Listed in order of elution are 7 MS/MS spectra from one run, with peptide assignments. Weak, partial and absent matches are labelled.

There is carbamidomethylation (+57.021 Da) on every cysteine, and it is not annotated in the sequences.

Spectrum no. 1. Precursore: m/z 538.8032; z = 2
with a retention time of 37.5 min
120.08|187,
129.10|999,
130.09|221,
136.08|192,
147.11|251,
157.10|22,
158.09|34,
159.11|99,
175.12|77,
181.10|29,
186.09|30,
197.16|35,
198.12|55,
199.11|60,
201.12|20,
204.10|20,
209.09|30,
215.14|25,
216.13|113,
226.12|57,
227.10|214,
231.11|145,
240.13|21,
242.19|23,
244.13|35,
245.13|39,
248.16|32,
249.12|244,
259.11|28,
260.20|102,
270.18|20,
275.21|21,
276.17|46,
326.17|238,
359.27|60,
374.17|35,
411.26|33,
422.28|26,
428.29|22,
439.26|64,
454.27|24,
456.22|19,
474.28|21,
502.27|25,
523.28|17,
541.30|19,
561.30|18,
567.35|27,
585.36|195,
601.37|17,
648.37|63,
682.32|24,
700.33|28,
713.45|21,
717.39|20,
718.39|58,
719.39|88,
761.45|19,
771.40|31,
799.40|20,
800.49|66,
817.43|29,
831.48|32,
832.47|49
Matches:
* EFSKPEVLK (prob. 0.99)
Peak identities: 147.11 [y1], 260.20 [y2], 359.27 [y3], 585.36 [y5], 713.45 [y6], 800.49 [y7], 474.28 [y8^2], 129.10 [y1-H2O], 130.09 [y1-NH3], 242.19 [y2-H2O], 567.35 [y5-H2O], 259.11 [b2-H2O], 700.33 [b6-H2O], 799.40 [b7-H2O], 249.12 [a2], 326.17 [internal-PEV], 439.26 [internal-PEVL], 454.27 [internal-KPEV], 120.08 [immonium F]

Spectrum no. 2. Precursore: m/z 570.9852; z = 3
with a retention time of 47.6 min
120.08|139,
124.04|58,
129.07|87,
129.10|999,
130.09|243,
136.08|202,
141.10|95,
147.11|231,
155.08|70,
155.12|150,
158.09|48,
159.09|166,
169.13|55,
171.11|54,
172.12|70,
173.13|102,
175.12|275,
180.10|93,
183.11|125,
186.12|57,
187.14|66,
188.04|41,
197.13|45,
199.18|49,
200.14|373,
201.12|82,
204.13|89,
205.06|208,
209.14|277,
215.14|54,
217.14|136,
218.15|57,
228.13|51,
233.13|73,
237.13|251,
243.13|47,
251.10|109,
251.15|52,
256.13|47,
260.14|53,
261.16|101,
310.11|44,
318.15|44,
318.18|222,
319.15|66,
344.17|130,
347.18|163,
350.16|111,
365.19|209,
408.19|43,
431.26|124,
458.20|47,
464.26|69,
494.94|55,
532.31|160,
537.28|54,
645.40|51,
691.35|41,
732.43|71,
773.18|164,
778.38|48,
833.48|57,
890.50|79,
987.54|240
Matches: no peptide assigned

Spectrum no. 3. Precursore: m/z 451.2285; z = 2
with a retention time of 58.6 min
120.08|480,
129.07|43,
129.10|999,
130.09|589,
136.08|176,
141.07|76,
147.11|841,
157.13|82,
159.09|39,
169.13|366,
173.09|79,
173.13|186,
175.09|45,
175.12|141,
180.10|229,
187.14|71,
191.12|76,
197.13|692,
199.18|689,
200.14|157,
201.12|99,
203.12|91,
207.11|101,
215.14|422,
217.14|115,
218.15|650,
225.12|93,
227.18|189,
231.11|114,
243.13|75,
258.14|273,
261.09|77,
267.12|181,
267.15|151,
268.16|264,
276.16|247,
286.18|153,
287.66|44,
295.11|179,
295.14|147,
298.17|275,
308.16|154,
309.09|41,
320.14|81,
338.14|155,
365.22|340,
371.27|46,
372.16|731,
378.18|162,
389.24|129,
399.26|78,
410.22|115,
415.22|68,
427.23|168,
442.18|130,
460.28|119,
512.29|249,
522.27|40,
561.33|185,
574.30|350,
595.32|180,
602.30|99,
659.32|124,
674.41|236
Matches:
* ELM[Oxidation]FFAK (prob. 0.95)
Peak identities: 147.11 [y1], 218.15 [y2], 365.22 [y3], 512.29 [y4], 659.32 [y5], 243.13 [b2], 129.10 [y1-H2O], 130.09 [y1-NH3], 200.14 [y2-H2O], 201.12 [y2-NH3], 595.32 [y5-CH4SO], 225.12 [b2-H2O], 372.16 [b3-H2O], 215.14 [a2], 442.18 [internal-M[Oxidation]FF], 120.08 [immonium F]
Apparently also in the isolation window: LLITAIEK/2 at m/z 450.79, with 227.18 [b2], 276.16 [y2], 389.24 [y3], 460.28 [y4], 561.33 [y5], 674.41 [y6]

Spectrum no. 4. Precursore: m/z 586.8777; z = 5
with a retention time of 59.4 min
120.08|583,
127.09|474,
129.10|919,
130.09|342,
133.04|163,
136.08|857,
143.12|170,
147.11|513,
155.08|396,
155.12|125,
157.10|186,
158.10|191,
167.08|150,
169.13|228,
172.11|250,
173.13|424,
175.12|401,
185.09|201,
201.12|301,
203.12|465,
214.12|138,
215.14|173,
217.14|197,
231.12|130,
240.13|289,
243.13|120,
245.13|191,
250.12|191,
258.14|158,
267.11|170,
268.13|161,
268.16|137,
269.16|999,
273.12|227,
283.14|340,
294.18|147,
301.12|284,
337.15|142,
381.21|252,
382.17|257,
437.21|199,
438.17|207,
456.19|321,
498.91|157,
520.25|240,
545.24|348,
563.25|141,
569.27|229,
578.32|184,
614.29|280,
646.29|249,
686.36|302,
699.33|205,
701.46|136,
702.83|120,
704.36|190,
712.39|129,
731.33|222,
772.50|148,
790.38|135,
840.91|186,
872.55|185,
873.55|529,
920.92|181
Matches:
* EGVNYPSIMVCTGDHDDRVVPAHSFK (prob. 0.90)
Peak identities: 147.11 [y1], 294.18 [y2], 381.21 [y3], 686.36 [y6], 578.32 [y10^2], 704.36 [y12^2], 790.38 [y14^2], 840.91 [y15^2], 920.92 [y16^2], 614.29 [y16^3], 563.25 [b5], 129.10 [y1-H2O], 130.09 [y1-NH3], 268.13 [b3-H2O], 382.17 [b4-H2O], 545.24 [b5-H2O], 258.14 [a3], 268.16 [internal-VPA], 120.08 [immonium F], 133.04 [immonium C(cam)], 136.08 [immonium Y]

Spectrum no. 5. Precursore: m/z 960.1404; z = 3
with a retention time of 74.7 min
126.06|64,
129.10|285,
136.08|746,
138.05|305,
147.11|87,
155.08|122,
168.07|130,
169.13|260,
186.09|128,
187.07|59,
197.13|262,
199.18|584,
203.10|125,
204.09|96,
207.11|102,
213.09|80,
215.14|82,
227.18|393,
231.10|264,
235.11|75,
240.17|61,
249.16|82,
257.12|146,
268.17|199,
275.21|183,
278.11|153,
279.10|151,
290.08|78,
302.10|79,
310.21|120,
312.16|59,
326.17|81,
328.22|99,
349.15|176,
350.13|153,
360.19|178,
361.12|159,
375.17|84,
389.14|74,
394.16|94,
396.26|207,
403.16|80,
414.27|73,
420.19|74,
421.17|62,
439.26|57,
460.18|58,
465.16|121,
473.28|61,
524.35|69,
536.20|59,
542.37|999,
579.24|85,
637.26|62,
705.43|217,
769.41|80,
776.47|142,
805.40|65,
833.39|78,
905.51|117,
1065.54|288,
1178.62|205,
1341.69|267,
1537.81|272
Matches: none found

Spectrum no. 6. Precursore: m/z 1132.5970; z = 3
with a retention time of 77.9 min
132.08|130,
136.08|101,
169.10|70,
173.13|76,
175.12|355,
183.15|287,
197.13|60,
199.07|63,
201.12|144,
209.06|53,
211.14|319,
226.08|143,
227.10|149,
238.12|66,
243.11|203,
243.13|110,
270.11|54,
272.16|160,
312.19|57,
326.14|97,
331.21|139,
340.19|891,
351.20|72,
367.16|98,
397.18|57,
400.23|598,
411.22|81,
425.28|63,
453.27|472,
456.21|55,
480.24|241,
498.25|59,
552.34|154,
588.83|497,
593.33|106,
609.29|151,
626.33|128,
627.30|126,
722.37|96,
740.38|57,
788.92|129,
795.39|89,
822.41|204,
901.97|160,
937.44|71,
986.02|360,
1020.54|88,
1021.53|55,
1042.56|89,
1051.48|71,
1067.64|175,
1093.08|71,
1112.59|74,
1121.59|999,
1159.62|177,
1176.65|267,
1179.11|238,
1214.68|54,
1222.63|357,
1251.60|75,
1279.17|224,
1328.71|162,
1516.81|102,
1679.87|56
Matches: unassigned

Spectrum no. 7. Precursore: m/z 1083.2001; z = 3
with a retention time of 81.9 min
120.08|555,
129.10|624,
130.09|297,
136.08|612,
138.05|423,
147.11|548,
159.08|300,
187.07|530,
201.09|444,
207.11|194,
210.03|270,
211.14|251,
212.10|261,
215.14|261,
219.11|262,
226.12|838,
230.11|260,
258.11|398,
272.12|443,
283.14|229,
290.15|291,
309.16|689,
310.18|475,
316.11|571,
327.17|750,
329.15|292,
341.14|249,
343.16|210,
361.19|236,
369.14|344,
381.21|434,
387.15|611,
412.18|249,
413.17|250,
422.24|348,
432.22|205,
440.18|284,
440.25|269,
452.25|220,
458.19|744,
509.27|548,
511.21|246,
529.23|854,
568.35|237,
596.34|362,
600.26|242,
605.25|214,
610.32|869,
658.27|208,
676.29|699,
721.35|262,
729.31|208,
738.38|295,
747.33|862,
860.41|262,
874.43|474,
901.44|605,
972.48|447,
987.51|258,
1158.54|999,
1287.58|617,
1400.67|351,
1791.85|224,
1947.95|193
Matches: unidentified

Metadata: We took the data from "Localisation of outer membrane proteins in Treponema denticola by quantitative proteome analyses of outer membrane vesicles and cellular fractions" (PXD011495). The sample was prepared from Treponema denticola ATCC 35405. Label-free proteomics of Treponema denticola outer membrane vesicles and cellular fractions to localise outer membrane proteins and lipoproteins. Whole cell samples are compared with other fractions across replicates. Experimental condition: strain: ATCC 35405. Digestion: trypsin. MS instrument: Q Exactive.